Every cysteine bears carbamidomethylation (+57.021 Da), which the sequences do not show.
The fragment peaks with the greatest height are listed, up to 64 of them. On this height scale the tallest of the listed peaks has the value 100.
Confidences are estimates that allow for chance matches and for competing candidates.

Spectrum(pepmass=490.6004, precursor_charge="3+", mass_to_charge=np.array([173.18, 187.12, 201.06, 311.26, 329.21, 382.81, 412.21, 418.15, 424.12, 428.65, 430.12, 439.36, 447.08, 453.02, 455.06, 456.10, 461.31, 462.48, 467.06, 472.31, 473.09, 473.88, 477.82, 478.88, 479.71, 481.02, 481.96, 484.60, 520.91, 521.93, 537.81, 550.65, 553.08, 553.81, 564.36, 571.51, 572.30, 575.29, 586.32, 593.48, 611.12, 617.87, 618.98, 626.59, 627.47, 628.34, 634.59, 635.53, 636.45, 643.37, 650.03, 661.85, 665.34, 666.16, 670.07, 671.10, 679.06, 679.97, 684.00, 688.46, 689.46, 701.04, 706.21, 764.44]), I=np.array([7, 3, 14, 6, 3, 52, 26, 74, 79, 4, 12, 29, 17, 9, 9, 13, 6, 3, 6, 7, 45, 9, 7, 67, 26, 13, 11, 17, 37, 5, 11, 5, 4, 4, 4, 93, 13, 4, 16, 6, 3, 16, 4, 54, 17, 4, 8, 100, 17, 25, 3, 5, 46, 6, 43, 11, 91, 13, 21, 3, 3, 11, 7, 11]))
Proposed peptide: ISQTYIPQHINR, probability 99%
Formula: C65H104N20O19
Mass error: +0.5 ppm
Matched intensity: 46%
Bonds covered: 6 of 11
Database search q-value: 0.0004
Measured neutral mass: 1468.779 Da
Assignments: 173.18: a2, 201.06: b2, 311.26: b3-H2O, 329.21: b3, 382.81: y6++, 412.21: b4-H2O, 424.12: y10+++, 430.12: b4, 439.36: y7++, 453.02: y11+++, 484.60: parent-H2O+++, 520.91: y8++, 571.51: y9++, 575.29: b5-H2O, 593.48: b5, 635.53: y10++, 679.06: y11++, 764.44: y6

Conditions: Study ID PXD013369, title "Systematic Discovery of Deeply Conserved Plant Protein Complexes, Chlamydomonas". The sample was prepared from Chlamydomonas reinhardtii. The proteins were cleaved with trypsin. Fragment masses are of low resolution, good to about 0.5 m/z.